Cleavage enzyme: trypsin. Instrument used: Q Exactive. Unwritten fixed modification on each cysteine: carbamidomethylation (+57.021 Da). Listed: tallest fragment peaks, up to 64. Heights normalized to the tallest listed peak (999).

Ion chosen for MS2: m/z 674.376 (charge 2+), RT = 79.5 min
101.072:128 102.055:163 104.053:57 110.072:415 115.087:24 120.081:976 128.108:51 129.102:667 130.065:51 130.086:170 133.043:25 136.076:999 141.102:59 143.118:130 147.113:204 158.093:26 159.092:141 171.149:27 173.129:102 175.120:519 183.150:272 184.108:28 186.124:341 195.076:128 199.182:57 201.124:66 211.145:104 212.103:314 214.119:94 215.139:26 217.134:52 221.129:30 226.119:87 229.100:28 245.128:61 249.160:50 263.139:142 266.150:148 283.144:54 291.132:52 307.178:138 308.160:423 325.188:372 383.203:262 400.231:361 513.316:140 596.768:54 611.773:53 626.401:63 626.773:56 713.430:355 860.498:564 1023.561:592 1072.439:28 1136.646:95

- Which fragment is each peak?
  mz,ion
175.120,y1 +R
400.231,y3 +PQ
513.316,y4 +L
626.401,y5 +L
713.430,y6 +S
860.498,y7 +F
1023.561,y8 +Y
1136.646,y9 +L
212.103,b2 +NP
325.188,b3 +L
158.093,y1-NH3
383.203,y3-NH3
195.076,b2-NH3
307.178,b3-H2O
308.160,b3-NH3
184.108,a2
173.129,internal SL-CO
183.150,internal PL-CO
201.124,internal SL
211.145,internal PL
226.119,internal PQ
101.072,Imm-Q
120.081,Imm-F
136.076,Imm-Y

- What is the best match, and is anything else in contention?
  NPLYFSLLPQR, firm, 99%